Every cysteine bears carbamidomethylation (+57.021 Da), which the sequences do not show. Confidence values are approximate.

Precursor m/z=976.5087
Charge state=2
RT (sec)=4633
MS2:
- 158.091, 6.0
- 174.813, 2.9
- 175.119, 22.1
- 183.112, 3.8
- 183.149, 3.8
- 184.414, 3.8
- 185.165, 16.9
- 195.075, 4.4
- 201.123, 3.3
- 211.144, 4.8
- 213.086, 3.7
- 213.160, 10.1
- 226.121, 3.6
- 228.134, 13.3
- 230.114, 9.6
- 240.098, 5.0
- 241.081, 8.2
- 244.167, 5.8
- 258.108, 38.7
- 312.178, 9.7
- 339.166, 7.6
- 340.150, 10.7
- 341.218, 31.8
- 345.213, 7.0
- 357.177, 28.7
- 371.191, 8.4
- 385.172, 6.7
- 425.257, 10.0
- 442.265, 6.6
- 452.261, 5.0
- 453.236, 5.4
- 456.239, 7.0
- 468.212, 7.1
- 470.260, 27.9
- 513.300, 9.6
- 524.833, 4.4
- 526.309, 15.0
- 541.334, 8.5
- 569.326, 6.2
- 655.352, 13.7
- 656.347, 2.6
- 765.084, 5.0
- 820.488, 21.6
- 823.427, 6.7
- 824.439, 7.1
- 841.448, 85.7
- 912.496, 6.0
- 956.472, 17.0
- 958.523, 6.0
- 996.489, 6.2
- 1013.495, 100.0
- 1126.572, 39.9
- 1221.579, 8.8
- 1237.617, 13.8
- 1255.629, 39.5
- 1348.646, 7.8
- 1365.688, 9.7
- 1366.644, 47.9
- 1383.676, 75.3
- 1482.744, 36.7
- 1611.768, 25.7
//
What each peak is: 175.119 is y1, 312.178 is y2, 425.257 is y3, 526.309 is y4, 655.352 is y5, 841.448 is y7, 956.472 is y8, 1013.495 is y9, 1126.572 is y10, 1255.629 is y11, 1383.676 is y12, 1482.744 is y13, 1611.768 is y14, 213.160 is b2, 341.218 is b3, 470.260 is b4, 569.326 is b5, 158.091 is y1-NH3, 823.427 is y7-H2O, 824.439 is y7-NH3, 996.489 is y9-NH3, 1237.617 is y11-H2O, 1365.688 is y12-H2O, 1366.644 is y12-NH3, 453.236 is b4-NH3, 185.165 is a2, 442.265 is a4, 541.334 is a5, 228.134 is internal-VQ, 230.114 is internal-QE-CO, 240.098 is internal-QE-H2O, 258.108 is internal-QE, 339.166 is internal-VQE-H2O, 357.177 is internal-VQE, 371.191 is internal-QEL
Potential peptides:
#1 LVQEVQELGDSVETLHR | 0.99
PTMs: none; Formula: C83H138N24O30; Precursor error: +0.9 ppm; Matched intensity: 83%; Bond coverage: 14 of 16; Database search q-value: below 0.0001; Protein: Tektin (g.23911, A0A1B6GN08); Position in protein: 436-452; Precursor neutral mass: 1951.003 Da

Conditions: Sample details: organism: Cuerna striata; material: spermatostyles (pooled from several males); extract: SDS-PAGE gel slice, in-gel tryptic digest; fraction: gel slice 2. Cleaved with trypsin. Analysis was carried out on Orbitrap Fusion Lumos.